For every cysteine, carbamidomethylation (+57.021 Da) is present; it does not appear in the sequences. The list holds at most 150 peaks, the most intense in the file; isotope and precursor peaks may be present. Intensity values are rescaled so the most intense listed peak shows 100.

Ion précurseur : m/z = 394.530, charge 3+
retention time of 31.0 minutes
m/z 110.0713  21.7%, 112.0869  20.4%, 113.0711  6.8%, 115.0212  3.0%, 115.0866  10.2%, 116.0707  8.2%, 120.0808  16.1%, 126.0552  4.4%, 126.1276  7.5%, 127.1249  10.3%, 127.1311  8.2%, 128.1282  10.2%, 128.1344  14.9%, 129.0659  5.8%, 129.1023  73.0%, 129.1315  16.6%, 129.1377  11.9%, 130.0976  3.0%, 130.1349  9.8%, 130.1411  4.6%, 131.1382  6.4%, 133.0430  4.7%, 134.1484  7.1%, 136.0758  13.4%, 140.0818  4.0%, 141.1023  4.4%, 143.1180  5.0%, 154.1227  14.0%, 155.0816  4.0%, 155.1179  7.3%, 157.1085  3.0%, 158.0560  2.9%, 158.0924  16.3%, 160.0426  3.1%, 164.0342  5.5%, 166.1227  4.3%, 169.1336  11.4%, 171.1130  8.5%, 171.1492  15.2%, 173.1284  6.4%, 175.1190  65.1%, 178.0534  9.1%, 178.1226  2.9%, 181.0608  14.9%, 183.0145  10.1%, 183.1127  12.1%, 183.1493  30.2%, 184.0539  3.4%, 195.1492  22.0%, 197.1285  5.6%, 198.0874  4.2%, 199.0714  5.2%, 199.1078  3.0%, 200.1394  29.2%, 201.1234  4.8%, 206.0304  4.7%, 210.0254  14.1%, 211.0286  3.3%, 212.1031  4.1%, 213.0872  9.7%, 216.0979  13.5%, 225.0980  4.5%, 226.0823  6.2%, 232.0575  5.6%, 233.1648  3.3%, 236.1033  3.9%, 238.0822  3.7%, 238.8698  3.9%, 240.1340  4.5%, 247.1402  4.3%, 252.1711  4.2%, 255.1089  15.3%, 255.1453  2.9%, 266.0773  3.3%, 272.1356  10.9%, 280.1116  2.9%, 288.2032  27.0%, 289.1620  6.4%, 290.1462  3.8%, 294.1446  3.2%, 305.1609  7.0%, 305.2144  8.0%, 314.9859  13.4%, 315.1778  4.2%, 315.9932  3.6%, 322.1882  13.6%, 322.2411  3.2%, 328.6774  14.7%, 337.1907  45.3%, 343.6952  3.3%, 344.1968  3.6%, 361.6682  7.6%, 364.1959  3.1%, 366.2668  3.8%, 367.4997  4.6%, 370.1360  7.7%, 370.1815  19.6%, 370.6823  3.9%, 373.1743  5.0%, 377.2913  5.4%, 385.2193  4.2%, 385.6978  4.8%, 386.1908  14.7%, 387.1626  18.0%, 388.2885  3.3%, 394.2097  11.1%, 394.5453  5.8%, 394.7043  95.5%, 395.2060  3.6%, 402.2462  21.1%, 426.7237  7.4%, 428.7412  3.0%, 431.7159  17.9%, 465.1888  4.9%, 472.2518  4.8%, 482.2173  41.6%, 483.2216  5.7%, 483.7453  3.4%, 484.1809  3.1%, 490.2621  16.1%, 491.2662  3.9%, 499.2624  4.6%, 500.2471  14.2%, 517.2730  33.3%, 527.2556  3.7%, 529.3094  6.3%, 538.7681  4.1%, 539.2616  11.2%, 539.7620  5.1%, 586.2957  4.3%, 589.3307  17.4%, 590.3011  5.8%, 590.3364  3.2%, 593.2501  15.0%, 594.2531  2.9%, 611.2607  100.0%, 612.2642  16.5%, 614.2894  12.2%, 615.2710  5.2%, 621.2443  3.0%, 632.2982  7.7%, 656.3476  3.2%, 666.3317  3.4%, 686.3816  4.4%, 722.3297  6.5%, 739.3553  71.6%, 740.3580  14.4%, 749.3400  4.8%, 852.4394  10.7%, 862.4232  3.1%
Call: SQNLKECFR - 99%
Mods: only the fixed ones
Molecular formula: C49H80N16O16S
Calculated mass: 1180.5659 Da
Bond coverage: 7 of 8
Protein: Ephexin-1 (Ngef, Q8CHT1)
Residues: 678-686
Taxon: Mus musculus
Precursor neutral mass: 1180.568 Da
Residues the ladder does not order: S1-Q2
Explained peaks: 175.1190 y1, 322.1882 y2, 482.2173 y3, 611.2607 y4, 739.3553 y5, 370.1815 y5^2, 852.4394 y6, 426.7237 y6^2, 483.7453 y7^2, 216.0979 b2, 157.1085 y1-18, 158.0924 y1-17, 305.1609 y2-17, 465.1888 y3-17, 593.2501 y4-18, 722.3297 y5-17, 361.6682 y5-17^2, 538.7681 y8-18^2, 539.2616 y8-17^2, 198.0874 b2-18, 199.0714 b2-17, 112.0869 Imm-R-17, 120.0808 Imm-F, 133.0430 Imm-C(cam), 370.6823 y5^2 iso1, 483.2216 y3 iso1, 539.7620 y8-17^2 iso1, 594.2531 y4-18 iso1, 612.2642 y4 iso1, 740.3580 y5 iso1

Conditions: The study covers Acyrthosiphon pisum and Mus musculus. Enzymatic digestion was performed using trypsin. The peptide ions were fragmented by HCD.